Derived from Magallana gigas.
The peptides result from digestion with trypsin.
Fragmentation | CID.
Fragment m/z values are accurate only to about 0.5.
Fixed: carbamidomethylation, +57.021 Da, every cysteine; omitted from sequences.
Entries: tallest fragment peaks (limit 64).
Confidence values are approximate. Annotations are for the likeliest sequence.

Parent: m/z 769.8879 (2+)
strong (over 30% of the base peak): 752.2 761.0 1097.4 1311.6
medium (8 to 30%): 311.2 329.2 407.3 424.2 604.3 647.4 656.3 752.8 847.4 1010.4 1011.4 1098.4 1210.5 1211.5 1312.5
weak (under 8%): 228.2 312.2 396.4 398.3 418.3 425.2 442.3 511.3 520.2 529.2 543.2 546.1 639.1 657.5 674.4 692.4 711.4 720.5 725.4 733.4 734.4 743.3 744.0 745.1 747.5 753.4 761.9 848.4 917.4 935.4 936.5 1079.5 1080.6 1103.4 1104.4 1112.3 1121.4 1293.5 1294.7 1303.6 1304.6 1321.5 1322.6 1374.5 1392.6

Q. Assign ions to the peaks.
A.
418.3 → y4
604.3 → y6 +GE
733.4 → y7 +E
847.4 → y8 +N
1010.4 → y9 +Y
1097.4 → y10 +S
1210.5 → y11 +I
1311.6 → y12 +T
656.3 → y12(2+)
720.5 → y13(2+) +Q
228.2 → b2 +VQ
329.2 → b3 +T
442.3 → b4 +I
692.4 → b6 +SY
935.4 → b8 +NE
1121.4 → b10 +GE
1321.5 → b12 +TV
1392.6 → b13 +A
1294.7 → y12-17
647.4 → y12-18(2+)
311.2 → b3-18
511.3 → b5-18
674.4 → b6-18
917.4 → b8-18
1104.4 → b10-17
1303.6 → b12-18
424.2 → b4-18 or y8(2+)
761.0 → precursor-18(2+)
734.4 → y7 isotope
848.4 → y8 isotope
936.5 → b8 isotope
1011.4 → y9 isotope
1098.4 → y10 isotope
1211.5 → y11 isotope
1312.5 → y12 isotope
1322.6 → b12 isotope

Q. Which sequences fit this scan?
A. VQTISYNEGETVAK
Confidence: 99%
Could also be: -

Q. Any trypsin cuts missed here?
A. The peptide contains none.